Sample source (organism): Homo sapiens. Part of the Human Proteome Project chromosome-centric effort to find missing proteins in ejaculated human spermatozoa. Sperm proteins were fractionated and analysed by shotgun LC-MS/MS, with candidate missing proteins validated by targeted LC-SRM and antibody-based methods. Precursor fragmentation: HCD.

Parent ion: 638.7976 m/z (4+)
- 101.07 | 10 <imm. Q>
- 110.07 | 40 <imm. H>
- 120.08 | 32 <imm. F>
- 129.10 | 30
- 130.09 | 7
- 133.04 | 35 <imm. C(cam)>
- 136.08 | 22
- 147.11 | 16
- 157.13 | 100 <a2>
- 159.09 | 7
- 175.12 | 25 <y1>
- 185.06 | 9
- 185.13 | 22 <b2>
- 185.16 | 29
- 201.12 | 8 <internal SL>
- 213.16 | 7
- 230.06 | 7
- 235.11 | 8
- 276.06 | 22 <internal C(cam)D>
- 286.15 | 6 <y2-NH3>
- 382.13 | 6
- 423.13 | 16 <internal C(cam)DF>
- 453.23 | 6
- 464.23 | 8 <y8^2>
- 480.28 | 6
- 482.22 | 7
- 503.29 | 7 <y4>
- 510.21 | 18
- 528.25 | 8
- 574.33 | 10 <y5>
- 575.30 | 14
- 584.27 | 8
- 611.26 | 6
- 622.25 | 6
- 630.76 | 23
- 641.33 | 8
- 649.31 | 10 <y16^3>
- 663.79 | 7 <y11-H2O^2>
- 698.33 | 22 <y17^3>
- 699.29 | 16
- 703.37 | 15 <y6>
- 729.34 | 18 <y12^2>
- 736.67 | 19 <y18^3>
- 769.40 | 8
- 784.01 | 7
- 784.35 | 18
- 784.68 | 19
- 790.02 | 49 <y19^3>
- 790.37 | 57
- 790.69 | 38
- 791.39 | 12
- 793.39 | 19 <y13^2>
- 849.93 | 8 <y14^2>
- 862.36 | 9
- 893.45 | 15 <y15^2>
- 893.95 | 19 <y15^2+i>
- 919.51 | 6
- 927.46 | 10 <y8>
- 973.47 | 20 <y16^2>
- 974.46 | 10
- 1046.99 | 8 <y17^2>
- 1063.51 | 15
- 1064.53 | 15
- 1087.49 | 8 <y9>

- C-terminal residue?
  Arginine [R].

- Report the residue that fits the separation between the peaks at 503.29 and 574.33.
  Here the gap is 71.04, a match for alanine (A) with its residue mass of 71.04.

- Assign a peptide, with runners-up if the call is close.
  * ALC(cam)DFC(cam)SLKLEQC(cam)HSEASLQR (99%)

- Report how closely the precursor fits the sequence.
  The calculated m/z comes out at 638.7977, for an error of -0.2 ppm.

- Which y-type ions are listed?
  y1, y4, y5, y6, y8, y9, y12, y13, y14, y15, y16, y17, y18 and y19.

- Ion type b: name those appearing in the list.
  b2.

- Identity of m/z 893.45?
  The peak at m/z 893.45 comes from y15^2, that is, the last 15 residues (SLKLEQCHSEASLQR), charge 2+.